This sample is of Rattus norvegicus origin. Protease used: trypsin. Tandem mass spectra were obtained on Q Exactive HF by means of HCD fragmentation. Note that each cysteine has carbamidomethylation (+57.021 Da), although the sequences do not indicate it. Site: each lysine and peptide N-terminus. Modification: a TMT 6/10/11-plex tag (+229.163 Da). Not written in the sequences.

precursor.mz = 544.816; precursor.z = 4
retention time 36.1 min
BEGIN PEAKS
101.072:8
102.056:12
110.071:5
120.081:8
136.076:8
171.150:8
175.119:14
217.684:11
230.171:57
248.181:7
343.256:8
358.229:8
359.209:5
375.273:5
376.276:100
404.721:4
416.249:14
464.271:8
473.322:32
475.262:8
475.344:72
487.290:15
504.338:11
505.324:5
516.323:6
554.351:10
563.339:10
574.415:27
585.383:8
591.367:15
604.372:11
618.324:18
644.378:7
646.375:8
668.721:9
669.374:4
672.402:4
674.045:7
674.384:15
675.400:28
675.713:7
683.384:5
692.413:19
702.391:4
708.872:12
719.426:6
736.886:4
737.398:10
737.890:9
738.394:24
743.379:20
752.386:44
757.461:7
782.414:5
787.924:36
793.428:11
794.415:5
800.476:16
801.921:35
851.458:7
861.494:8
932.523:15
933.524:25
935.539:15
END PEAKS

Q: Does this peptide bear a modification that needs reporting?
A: The answer is no.

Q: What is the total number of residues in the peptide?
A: Peptide length = 16 residues.

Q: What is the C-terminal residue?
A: Lysine, i.e. K.

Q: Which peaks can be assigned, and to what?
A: 376.276 y1 +K; 475.344 y2 +V; 574.415 y3 +V; 692.413 y11^2+; 464.271 b2 +FS; 563.339 b3 +V; 793.428 b5 +TE; 708.872 b11^2+; 752.386 b12^2+ +S; 801.921 b13^2+ +V; 851.458 b14^2+ +V; 591.367 y9-H2O^2+; 646.375 b4-H2O; 743.379 b12-H2O^2+; 102.056 immonium E; 120.081 immonium F; 230.171 whole tag

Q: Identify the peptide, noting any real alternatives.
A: FSVTEPSRPGESVVVK [99%]

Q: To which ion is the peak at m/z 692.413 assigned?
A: That peak, m/z 692.413, is y11^2+: the last 11 residues (PSRPGESVVVK), charge 2+.